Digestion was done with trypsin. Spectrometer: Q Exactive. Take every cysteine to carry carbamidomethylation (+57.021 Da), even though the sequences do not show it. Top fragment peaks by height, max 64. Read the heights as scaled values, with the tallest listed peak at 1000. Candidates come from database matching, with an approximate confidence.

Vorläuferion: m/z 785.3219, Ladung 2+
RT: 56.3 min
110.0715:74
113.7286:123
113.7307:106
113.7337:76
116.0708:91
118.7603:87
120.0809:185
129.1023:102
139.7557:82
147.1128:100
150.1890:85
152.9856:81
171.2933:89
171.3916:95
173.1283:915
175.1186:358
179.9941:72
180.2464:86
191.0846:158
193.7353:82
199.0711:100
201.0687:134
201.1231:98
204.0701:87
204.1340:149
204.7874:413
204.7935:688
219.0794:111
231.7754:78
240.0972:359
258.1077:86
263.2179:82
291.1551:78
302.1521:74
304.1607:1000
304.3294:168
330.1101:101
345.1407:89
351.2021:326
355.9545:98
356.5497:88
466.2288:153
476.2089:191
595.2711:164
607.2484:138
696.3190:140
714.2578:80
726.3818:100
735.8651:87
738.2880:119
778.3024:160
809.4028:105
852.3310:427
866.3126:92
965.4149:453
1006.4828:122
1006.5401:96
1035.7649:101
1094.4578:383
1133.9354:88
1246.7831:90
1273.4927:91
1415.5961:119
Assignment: MSEQELNMMGDER [firm, 99%]
Modifications: none
Elemental formula: C60H100N18O25S3
Theoretical neutral mass: 1568.6269 Da
Error: +1.5 ppm
Explained intensity: 33%
Cleavages seen: 9 of 12
Neutral mass: 1568.629 Da
Peptide ends: one end was not made by the enzyme
Peak annotations:
y1 175.1186
a2 191.0846
b2-H2O 201.0687
b2 219.0794
y2 304.1607
b3-H2O 330.1101
int(SEQ) 345.1407
y4 476.2089
y5 607.2484
y6 738.2880
y7 852.3310
y8 965.4149
y9 1094.4578